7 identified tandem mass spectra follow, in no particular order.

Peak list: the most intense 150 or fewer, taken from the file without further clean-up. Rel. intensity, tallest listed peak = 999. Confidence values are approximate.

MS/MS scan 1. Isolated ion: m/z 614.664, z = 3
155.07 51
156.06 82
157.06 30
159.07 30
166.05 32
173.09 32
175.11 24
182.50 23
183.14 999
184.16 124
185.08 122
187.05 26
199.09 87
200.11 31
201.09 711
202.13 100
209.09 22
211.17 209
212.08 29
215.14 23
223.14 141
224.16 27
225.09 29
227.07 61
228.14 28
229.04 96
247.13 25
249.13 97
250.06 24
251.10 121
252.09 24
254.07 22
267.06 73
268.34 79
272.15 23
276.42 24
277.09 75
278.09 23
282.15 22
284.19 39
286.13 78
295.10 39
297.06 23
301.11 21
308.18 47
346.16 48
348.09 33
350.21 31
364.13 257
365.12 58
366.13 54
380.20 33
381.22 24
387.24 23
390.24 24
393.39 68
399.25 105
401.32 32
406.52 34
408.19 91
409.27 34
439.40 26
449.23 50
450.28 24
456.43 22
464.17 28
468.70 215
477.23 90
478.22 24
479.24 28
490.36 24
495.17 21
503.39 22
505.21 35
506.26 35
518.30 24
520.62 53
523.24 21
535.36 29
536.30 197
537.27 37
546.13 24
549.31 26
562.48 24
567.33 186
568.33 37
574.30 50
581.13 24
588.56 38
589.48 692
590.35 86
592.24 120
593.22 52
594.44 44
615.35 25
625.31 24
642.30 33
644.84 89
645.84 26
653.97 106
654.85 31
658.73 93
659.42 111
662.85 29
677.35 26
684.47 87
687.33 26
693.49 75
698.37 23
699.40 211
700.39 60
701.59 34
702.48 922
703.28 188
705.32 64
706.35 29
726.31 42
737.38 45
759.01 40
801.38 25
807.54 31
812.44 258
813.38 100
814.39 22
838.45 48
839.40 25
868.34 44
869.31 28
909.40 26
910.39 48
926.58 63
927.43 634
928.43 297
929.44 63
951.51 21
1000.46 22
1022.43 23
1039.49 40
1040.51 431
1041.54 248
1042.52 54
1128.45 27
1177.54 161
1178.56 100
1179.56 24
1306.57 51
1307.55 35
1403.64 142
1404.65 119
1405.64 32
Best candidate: EVPIPEHIDIYHLTR(+10)
Chance of being right: 99%
Modified residues: a heavy SILAC label on R15; Chemical formula: C78[13C]6H130N18[15N]4O24; Source protein: ATP-binding cassette sub-family F member 2 (ABCF2, Q9UG63); Organism: Homo sapiens
Assigned peaks: 185.08 (y1), 286.13 (y2), 399.25 (y3), 699.40 (y5), 812.44 (y6), 927.43 (y7), 464.17 (y7++), 1040.51 (y8), 1177.54 (y9), 589.48 (y9++), 1403.64 (y11), 702.48 (y11++), 468.70 (y11+++), 229.04 (b2), 201.09 (a2), 536.30 (y4 or b5), 644.84 (b11-H2O++ or y10-H2O++), 653.97 (y10++ or b11++), 700.39 (y5 isotope), 813.38 (y6 isotope), 928.43 (y7 isotope), 1041.54 (y8 isotope), 1178.56 (y9 isotope), 1404.65 (y11 isotope)

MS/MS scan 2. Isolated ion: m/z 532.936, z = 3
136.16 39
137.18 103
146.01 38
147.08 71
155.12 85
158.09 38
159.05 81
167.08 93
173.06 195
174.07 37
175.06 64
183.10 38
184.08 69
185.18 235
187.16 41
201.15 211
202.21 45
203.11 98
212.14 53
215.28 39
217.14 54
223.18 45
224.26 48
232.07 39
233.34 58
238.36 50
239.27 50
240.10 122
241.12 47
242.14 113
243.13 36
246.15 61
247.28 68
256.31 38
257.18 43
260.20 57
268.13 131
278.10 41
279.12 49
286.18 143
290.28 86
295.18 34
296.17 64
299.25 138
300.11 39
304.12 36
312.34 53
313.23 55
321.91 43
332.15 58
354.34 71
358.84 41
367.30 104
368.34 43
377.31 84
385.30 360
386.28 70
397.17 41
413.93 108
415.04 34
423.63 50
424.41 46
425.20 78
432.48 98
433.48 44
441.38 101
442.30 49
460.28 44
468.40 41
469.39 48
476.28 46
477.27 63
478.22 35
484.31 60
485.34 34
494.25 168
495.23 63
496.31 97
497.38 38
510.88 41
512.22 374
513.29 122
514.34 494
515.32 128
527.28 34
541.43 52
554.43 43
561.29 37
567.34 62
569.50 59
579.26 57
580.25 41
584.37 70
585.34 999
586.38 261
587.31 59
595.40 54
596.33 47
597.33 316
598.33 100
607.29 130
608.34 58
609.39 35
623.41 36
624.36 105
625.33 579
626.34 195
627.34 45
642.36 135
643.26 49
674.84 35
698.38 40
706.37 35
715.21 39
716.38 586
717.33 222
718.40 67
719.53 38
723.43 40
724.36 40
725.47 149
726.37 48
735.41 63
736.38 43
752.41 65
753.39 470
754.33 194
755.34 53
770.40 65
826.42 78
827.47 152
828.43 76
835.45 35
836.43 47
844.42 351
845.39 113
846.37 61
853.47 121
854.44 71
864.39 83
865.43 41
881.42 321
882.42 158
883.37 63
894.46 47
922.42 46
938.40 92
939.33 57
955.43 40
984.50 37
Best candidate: ER(+10)ESLQQMAEVTR(+10)
Chance of being right: 99%
Modified residues: a heavy SILAC label on R2 and a heavy SILAC label on R13; Chemical formula: C51[13C]12H109N13[15N]8O24S; Source protein: Glucosidase 2 subunit beta (PRKCSH, P14314); Organism: Homo sapiens
Assigned peaks: 185.18 (y1), 286.18 (y2), 385.30 (y3), 514.34 (y4), 585.34 (y5), 716.38 (y6), 844.42 (y7), 296.17 (b2), 425.20 (b3), 512.22 (b4), 625.33 (b5), 753.39 (b6), 377.31 (b6++), 881.42 (b7), 441.38 (b7++), 167.08 (y1-H2O), 496.31 (y4-H2O), 642.36 (y11-H2O++), 494.25 (b4-H2O), 432.48 (b7-H2O++), 597.33 (a5), 268.13 (a2 or y2-H2O), 386.28 (y3 isotope), 497.38 (y4-H2O isotope), 513.29 (b4 isotope), 515.32 (y4 isotope), 586.38 (y5 isotope), 626.34 (b5 isotope), 717.33 (y6 isotope), 754.33 (b6 isotope), 845.39 (y7 isotope), 882.42 (b7 isotope)

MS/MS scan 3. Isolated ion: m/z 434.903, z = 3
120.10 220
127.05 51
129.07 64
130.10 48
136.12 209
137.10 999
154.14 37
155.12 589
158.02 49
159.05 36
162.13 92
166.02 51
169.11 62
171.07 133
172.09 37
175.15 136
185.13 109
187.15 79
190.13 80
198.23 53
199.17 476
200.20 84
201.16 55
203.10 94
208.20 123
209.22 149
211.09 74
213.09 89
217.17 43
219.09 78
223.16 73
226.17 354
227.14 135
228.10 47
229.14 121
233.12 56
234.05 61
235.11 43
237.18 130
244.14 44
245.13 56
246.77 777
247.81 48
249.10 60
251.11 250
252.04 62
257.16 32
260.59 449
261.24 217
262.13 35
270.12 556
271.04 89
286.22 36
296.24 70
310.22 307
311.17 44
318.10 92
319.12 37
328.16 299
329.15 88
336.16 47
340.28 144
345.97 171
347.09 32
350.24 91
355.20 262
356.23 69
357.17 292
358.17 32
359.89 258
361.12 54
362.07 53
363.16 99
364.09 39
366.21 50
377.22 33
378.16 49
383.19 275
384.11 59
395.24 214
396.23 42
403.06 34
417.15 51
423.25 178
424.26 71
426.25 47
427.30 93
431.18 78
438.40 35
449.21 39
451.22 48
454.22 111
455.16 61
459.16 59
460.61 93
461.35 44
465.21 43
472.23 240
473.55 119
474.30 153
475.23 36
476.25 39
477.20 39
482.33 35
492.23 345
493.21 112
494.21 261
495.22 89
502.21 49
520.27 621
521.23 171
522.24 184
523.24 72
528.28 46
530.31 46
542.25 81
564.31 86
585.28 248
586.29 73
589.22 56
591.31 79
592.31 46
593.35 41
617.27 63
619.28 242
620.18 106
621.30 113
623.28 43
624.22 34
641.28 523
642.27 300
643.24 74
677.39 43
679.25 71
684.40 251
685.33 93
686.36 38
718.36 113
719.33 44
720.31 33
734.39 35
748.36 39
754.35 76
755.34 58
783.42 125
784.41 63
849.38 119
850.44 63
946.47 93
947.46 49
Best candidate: PGDLHVVLDMAK(+8)
Chance of being right: 99%
Modified residues: a heavy SILAC label on K12; Chemical formula: C51[13C]6H95N13[15N]2O17S; Source protein: Pre-rRNA-processing protein TSR1 homolog (TSR1, Q2NL82); Organism: Homo sapiens
Assigned peaks: 226.17 (y2), 357.17 (y3), 472.23 (y4), 585.28 (y5), 684.40 (y6), 783.42 (y7), 270.12 (b3), 383.19 (b4), 520.27 (b5), 260.59 (b5++), 619.28 (b6), 310.22 (b6++), 718.36 (b7), 359.89 (b7++), 946.47 (b9), 208.20 (y2-H2O), 454.22 (y4-H2O), 127.05 (a2), 355.20 (a4), 492.23 (a5), 137.10 (y1-H2O or b2-H2O), 155.12 (y1 or b2), 358.17 (y3 isotope), 384.11 (b4 isotope), 521.23 (b5 isotope), 586.29 (y5 isotope), 620.18 (b6 isotope), 685.33 (y6 isotope), 719.33 (b7 isotope), 784.41 (y7 isotope), 947.46 (b9 isotope)

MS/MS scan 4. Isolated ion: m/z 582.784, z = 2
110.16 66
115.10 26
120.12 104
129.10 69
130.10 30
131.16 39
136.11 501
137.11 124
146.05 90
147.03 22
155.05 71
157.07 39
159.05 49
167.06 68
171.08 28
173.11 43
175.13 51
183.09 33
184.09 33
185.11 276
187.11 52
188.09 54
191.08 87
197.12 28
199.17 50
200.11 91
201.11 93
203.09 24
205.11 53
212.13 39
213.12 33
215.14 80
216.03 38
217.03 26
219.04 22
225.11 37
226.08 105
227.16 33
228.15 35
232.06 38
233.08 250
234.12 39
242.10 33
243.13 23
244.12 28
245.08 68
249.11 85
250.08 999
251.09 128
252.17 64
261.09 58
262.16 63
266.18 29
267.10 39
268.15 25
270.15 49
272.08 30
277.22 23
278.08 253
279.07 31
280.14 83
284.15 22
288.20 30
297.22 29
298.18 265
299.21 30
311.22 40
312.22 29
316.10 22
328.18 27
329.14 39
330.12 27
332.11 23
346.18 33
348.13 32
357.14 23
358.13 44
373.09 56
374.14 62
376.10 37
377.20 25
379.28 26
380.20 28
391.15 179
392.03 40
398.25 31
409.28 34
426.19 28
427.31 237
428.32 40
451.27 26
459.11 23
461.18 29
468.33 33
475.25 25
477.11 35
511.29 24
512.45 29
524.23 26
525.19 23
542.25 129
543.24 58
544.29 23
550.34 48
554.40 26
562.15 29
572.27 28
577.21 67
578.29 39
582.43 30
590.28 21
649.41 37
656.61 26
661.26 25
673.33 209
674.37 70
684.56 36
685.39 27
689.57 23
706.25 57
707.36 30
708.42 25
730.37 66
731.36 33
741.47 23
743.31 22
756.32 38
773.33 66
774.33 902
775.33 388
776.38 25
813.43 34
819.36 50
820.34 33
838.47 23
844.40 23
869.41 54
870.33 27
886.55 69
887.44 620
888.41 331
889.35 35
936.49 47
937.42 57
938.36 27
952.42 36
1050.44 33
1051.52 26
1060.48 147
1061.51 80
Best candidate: NYITMDELR(+10)
Chance of being right: 99%
Modified residues: a heavy SILAC label on R9; Chemical formula: C43[13C]6H79N9[15N]4O17S; Source protein: Alpha-actinin-1 (ACTN1, P12814); Organism: Homo sapiens
Assigned peaks: 185.11 (y1), 298.18 (y2), 427.31 (y3), 542.25 (y4), 673.33 (y5), 774.33 (y6), 887.44 (y7), 1050.44 (y8), 278.08 (b2), 391.15 (b3), 280.14 (y2-H2O), 524.23 (y4-H2O), 756.32 (y6-H2O), 869.41 (y7-H2O), 261.09 (b2-NH3), 374.14 (b3-NH3), 250.08 (a2), 136.11 (immonium Y), 392.03 (b3 isotope), 428.32 (y3 isotope), 543.24 (y4 isotope), 674.37 (y5 isotope), 775.33 (y6 isotope), 888.41 (y7 isotope), 1051.52 (y8 isotope)

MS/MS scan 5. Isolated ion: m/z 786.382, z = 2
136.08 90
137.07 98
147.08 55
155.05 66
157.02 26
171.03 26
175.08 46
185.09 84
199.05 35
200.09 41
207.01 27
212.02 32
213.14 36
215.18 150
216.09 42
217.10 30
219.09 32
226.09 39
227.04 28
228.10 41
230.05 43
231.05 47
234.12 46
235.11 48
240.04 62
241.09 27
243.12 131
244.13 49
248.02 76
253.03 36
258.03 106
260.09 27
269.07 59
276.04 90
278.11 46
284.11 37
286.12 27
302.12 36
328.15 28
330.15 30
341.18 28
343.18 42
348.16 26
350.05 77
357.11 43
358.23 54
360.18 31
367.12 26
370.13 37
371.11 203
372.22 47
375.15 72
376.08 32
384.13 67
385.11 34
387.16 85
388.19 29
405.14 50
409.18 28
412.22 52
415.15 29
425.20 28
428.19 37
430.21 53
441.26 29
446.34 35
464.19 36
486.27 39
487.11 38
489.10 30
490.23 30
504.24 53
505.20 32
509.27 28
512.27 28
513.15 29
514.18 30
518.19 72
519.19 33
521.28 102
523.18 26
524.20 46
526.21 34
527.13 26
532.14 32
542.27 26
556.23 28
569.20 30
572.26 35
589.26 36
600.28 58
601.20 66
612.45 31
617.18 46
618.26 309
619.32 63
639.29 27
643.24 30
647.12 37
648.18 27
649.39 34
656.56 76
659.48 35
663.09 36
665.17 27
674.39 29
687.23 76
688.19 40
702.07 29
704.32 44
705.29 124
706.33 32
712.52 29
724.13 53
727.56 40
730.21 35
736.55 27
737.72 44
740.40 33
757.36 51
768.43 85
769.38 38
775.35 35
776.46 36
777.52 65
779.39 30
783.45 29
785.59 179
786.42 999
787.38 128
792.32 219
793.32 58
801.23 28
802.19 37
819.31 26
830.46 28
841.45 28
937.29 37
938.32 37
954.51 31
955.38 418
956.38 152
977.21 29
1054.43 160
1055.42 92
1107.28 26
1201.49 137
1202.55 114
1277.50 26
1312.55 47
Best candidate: IEQFVYSSPHDNK(+8)
Chance of being right: 99%
Modified residues: a heavy SILAC label on K13; Chemical formula: C64[13C]6H102N16[15N]2O23; Source protein: Serine--tRNA ligase, cytoplasmic (SARS1, P49591); Organism: Homo sapiens
Assigned peaks: 155.05 (y1), 269.07 (y2), 384.13 (y3), 521.28 (y4), 618.26 (y5), 705.29 (y6), 792.32 (y7), 955.38 (y8), 1054.43 (y9), 1201.49 (y10), 243.12 (b2), 371.11 (b3), 518.19 (b4), 617.18 (b5), 954.51 (b8), 137.07 (y1-H2O), 367.12 (y3-NH3), 938.32 (y8-NH3), 1312.55 (y11-NH3), 215.18 (a2), 343.18 (a3), 490.23 (a4), 589.26 (a5), 777.52 (p-H2O++), 136.08 (immonium Y), 372.22 (b3 isotope), 519.19 (b4 isotope), 619.32 (y5 isotope), 706.33 (y6 isotope), 793.32 (y7 isotope), 956.38 (y8 isotope), 1055.42 (y9 isotope), 1202.55 (y10 isotope)

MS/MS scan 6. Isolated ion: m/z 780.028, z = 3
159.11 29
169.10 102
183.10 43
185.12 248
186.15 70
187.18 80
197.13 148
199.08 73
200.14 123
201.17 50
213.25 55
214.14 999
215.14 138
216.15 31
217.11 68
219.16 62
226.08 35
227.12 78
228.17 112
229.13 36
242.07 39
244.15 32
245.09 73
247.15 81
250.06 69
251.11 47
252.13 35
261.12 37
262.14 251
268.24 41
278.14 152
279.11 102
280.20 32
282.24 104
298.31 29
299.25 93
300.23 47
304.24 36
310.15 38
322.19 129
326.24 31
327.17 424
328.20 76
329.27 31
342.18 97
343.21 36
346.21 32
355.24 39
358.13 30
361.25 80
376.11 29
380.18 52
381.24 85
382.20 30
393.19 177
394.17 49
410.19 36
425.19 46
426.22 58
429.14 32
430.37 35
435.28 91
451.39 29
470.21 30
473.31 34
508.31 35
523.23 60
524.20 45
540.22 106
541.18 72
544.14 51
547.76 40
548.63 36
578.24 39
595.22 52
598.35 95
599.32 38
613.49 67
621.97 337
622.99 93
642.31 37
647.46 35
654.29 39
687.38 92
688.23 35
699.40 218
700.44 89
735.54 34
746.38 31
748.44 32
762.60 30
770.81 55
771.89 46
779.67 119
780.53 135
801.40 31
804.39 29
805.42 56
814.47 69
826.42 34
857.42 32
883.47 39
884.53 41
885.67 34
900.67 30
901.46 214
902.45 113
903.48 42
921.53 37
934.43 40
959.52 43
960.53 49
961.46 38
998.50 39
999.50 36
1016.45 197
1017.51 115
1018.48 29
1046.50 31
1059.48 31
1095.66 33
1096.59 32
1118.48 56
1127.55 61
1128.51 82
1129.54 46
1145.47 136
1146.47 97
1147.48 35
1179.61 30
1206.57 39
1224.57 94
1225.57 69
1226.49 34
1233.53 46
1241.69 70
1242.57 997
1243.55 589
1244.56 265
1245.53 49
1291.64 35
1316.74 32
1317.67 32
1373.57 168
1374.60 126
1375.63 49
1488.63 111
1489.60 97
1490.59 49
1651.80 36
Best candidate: VNIVFNYDMPEDSDTYLHR(+10)
Chance of being right: 99%
Modified residues: a heavy SILAC label on R19; Chemical formula: C97[13C]6H150N22[15N]4O34S; Source protein: ATP-dependent RNA helicase DDX39A (DDX39A, O00148); Organism: Homo sapiens
Assigned peaks: 185.12 (y1), 322.19 (y2), 435.28 (y3), 598.35 (y4), 699.40 (y5), 814.47 (y6), 901.46 (y7), 1016.45 (y8), 1145.47 (y9), 1242.57 (y10), 621.97 (y10++), 1373.57 (y11), 1488.63 (y12), 826.42 (y13++), 214.14 (b2), 327.17 (b3), 426.22 (b4), 998.50 (y8-H2O), 1128.51 (y9-NH3), 1224.57 (y10-H2O), 197.13 (b2-NH3), 310.15 (b3-NH3), 299.25 (a3), 540.22 (b9-H2O++ or b9-NH3++), 687.38 (b6 or y11++), 599.32 (y4 isotope), 700.44 (y5 isotope), 902.45 (y7 isotope), 1017.51 (y8 isotope), 1129.54 (y9-NH3 isotope), 1146.47 (y9 isotope), 1243.55 (y10 isotope), 1374.60 (y11 isotope), 1489.60 (y12 isotope)

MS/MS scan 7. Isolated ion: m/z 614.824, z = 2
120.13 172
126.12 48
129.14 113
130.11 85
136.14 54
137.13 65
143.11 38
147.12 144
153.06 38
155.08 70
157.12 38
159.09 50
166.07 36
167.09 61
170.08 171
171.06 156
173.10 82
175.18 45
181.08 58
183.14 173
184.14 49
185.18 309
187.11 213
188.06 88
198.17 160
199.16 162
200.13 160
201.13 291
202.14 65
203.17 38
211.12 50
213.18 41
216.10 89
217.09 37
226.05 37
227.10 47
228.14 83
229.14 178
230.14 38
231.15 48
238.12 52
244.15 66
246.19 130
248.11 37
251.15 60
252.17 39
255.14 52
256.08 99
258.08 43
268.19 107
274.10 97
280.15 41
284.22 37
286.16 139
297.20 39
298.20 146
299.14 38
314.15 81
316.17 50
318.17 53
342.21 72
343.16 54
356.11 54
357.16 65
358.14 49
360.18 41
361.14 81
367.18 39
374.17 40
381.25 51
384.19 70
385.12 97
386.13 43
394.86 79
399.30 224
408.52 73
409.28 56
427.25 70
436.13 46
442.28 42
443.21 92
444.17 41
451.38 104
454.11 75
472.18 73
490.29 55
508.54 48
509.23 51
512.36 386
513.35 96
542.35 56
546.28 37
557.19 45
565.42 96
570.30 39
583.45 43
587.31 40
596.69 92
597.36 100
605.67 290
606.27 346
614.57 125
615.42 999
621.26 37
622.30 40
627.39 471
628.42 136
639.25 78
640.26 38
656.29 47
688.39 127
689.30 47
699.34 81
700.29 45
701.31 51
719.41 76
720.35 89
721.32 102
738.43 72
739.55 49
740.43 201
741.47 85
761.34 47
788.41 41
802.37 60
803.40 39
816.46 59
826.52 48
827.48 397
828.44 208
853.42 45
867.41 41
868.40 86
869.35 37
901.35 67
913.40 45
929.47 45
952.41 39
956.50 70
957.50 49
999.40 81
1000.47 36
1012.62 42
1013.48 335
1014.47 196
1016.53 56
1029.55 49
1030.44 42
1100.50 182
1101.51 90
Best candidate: QSGESIDIITR(+10)
Chance of being right: 99%
Modified residues: a heavy SILAC label on R11; Chemical formula: C44[13C]6H87N11[15N]4O20; Source protein: DNA damage-binding protein 1 (DDB1, Q16531); Organism: Homo sapiens
Assigned peaks: 185.18 (y1), 286.16 (y2), 399.30 (y3), 512.36 (y4), 627.39 (y5), 740.43 (y6), 827.48 (y7), 956.50 (y8), 1013.48 (y9), 1100.50 (y10), 216.10 (b2), 167.09 (y1-H2O), 268.19 (y2-H2O), 381.25 (y3-H2O), 198.17 (b2-H2O), 199.16 (b2-NH3), 255.14 (b3-H2O), 256.08 (b3-NH3), 384.19 (b4-H2O), 385.12 (b4-NH3), 472.18 (b5-NH3), 699.34 (b7-H2O), 374.17 (a4), 605.67 (p-H2O++), 513.35 (y4 isotope), 628.42 (y5 isotope), 741.47 (y6 isotope), 828.44 (y7 isotope), 957.50 (y8 isotope), 1014.47 (y9 isotope), 1101.51 (y10 isotope)

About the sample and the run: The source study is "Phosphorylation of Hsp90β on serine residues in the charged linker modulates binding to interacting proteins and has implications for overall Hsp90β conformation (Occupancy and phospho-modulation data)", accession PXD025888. Organism(s): Homo sapiens. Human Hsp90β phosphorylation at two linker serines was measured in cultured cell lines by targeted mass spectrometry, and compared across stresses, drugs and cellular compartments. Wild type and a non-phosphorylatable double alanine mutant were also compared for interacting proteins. For these measurements the instrument was Orbitrap Fusion. Fragment tolerance: 0.5 m/z.